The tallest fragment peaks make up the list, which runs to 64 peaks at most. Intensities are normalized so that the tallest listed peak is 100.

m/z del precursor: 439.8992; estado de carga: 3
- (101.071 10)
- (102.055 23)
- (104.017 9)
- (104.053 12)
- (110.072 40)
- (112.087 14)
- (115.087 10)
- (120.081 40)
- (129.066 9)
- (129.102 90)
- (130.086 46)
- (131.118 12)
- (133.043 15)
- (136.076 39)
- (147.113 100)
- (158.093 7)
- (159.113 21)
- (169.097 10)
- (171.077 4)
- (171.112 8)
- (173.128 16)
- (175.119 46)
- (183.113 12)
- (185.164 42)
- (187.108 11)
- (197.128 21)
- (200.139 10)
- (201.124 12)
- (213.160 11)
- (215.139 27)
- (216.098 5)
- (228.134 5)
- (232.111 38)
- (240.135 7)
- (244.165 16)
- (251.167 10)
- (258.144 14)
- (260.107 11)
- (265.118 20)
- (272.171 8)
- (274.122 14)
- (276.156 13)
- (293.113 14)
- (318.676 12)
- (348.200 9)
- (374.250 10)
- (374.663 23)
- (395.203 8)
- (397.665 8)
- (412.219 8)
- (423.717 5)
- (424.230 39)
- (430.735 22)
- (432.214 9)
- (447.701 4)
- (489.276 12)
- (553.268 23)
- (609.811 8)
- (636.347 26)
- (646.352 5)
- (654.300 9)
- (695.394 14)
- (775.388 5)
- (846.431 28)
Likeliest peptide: VLC(cam)VAEKNDAAK
P(correct): 99%
Formula: C55H96N16O19S | Monoisotopic mass: 1316.6758 Da | Error: -0.0 ppm | Backbone bonds with an ion: 6 of 11 | Precursor neutral mass: 1316.676 Da | Stretches of unproven order: C3-V4, K7-A11
Fragment ions: 147.113 [y1] | 646.352 [y6] | 775.388 [y7] | 846.431 [y8] | 423.717 [y8^2] | 553.268 [y10^2] | 609.811 [y11^2] | 213.160 [b2] | 129.102 [y1-H2O] | 130.086 [y1-NH3] | 200.139 [y2-H2O] | 201.124 [y2-NH3] | 185.164 [a2] | 102.055 [immonium E] | 133.043 [immonium C(cam)]

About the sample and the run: This one is from Homo sapiens. Sample details: strain: primary erythroid progenitor (CFU-E) cells; material: whole cell lysate; clinical group: healthy donor; treatment: unstimulated, growth factor deprived; method: label-free LC-MS/MS, Q Exactive. Digestion: trypsin. Fragmentation = HCD.